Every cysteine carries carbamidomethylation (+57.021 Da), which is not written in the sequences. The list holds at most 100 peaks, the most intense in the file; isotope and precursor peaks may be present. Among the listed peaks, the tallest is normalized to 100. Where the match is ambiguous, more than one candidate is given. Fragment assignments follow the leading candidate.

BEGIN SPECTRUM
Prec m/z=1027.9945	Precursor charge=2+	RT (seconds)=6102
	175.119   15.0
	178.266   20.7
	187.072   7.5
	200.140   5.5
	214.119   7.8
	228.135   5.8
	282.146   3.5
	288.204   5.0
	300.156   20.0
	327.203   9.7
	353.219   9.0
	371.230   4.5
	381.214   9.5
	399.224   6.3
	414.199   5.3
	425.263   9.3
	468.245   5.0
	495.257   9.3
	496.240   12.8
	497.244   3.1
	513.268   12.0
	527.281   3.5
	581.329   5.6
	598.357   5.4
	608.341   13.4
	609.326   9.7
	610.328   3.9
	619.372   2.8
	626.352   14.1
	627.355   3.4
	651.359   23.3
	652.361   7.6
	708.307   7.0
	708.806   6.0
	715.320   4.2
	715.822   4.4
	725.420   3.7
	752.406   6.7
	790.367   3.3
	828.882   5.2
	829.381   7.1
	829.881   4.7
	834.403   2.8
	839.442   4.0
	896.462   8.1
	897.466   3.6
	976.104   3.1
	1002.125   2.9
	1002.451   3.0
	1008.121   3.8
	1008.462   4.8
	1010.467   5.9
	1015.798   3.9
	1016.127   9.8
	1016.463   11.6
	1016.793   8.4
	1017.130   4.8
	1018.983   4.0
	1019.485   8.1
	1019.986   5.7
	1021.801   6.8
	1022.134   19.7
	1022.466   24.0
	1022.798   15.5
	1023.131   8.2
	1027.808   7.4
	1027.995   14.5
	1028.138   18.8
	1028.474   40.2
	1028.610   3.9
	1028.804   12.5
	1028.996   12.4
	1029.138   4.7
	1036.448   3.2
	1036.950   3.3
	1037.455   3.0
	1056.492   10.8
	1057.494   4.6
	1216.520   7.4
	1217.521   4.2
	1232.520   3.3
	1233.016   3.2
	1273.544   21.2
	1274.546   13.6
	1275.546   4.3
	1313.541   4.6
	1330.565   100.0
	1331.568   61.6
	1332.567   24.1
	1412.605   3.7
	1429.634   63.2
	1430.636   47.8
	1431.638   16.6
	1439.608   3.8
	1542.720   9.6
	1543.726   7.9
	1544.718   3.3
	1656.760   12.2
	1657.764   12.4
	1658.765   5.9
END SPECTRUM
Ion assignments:
- y1, 175.12
- y2, 288.20
- y3, 425.26
- y5, 651.36
- y6, 752.41
- y7, 839.44
- y8, 896.46
- y9, 1056.49
- y10, 1216.52
- y11, 1273.54
- y12, 1330.57
- y13, 1429.63
- y13 2+, 715.32
- y14, 1542.72
- y15, 1656.76
- y15 2+, 828.88
- b2, 187.07
- b3, 300.16
- b4, 399.22
- b5, 513.27
- b6, 626.35
- b7, 725.42
- y12-NH3, 1313.54
- y13-NH3, 1412.61
- b3-H2O, 282.15
- b4-H2O, 381.21
- b5-H2O, 495.26
- b5-NH3, 496.24
- b6-H2O, 608.34
- b6-NH3, 609.33
- a4, 371.23
- a6, 598.36
- parent-H2O 2+, 1018.98
- parent-NH3 2+, 1019.49
- parent 2+, 1028.00
- internal NI-CO, 200.14
- internal VN, 214.12
- internal NI, 228.14
- internal LVN, 327.20
- b5-NH3 iso1, 497.24
- b6-NH3 iso1, 610.33
- b6 iso1, 627.36
- y5 iso1, 652.36
- y13 2+ iso1, 715.82
- y15 2+ iso1, 829.38
- y15 2+ iso2, 829.88
- y8 iso1, 897.47
- parent-NH3 2+ iso1, 1019.99
- y9 iso1, 1057.49
- y10 iso1, 1217.52
- y11 iso1, 1274.55
- y11 iso2, 1275.55
- y12 iso1, 1331.57
- y12 iso2, 1332.57
- y13 iso1, 1430.64
- y13 iso2, 1431.64
- y14 iso1, 1543.73
- y14 iso2, 1544.72
- y15 iso1, 1657.76
- y15 iso2, 1658.77
Sequences that fit:
1. EGLVNIVGGCCGSTPEHIR	0.99
PTMs: only the fixed ones; Elemental formula: C84H139N27O29S2; Theoretical neutral mass: 2053.9673 Da; Error: +3.5 ppm; Matched intensity: 70%; From protein: Methionine synthase (metH, Q2K667); Species: Rhizobium etli; Neutral mass: 2053.974 Da

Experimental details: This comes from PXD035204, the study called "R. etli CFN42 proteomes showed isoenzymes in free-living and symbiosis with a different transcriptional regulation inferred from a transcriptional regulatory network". The sample comes from Rhizobium etli CFN 42. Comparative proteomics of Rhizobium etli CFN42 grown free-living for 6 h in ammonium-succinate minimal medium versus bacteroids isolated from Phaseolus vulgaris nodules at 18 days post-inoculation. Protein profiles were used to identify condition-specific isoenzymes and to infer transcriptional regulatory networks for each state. Conditions of this sample: strain: CFN42; material: free-living cells; setting: free-living culture; time: 6 h growth; medium: minimal medium with ammonium chloride and succinate. Digestion of the proteins employed trypsin. Acquisition details: instrument LTQ, fragmentation HCD.